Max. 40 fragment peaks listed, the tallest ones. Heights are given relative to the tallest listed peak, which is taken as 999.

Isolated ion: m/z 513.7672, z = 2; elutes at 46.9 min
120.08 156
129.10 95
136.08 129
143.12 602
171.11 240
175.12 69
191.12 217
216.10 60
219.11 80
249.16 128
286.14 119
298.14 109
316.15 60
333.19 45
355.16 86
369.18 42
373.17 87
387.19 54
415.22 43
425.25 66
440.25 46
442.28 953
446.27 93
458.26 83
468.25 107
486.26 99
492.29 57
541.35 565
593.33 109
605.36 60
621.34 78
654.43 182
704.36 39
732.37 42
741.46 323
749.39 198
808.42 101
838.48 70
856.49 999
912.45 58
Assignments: 446.27: y4; 593.33: y5 +F; 808.42: y7 +SQ; 219.11: b2 +AF; 704.36: y6-NH3; 191.12: a2; 120.08: imm(F)
Interpretation: AFSQFGKLE
ID confidence: 60%
Could also be: anything else, 40%

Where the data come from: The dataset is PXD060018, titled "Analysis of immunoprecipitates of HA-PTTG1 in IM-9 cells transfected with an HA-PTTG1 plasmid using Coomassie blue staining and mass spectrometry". The material is from Homo sapiens. The sample: strain: IM-9; material: cells; genotype: overexpression of HA-PTTG1; treatment: anti-HA immunoprecipitation (bait HA-PTTG1); extract: anti-HA agarose immunoprecipitate, SDS-PAGE gel bands. Peptides were produced with trypsin as the protease. Note that the data were acquired on LTQ Orbitrap with HCD fragmentation.